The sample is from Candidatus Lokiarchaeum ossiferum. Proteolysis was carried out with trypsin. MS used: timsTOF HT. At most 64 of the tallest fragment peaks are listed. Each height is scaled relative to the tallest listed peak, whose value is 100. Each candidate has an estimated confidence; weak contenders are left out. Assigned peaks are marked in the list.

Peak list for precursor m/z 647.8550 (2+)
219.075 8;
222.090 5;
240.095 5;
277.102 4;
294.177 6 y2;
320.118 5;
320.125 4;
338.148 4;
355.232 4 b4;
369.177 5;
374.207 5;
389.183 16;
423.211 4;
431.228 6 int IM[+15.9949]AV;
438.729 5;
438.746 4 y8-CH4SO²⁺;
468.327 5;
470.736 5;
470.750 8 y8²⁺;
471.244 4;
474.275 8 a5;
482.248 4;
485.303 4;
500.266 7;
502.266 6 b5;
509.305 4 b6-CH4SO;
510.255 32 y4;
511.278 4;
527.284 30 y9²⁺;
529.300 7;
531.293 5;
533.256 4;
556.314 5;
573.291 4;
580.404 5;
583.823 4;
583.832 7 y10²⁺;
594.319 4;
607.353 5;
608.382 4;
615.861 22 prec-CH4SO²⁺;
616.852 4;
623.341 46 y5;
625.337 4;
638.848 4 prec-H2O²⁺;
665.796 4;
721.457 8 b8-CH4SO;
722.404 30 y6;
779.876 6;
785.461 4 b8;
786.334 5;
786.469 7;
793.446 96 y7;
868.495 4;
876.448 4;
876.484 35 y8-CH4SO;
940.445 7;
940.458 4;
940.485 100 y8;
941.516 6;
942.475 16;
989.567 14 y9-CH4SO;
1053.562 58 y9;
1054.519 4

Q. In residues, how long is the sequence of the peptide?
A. It has 12 residues.

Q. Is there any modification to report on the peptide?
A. Yes, this peptide carries oxidation on M5.

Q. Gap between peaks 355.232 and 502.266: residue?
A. The residue matching the gap of 147.034 is methionine (M) with oxidation, residue mass 147.035.

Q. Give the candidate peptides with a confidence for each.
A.
1) GAIIM[+15.9949]AVLSEFK (prob. 99%)

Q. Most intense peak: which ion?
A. Identity of m/z 940.485: y8 - the last 8 residues (MAVLSEFK), charge 1+.

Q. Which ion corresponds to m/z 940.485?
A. That's y8 at m/z 940.485, in other words the last 8 residues (MAVLSEFK), charge 1+.

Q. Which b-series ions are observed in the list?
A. b4, b5 and b8.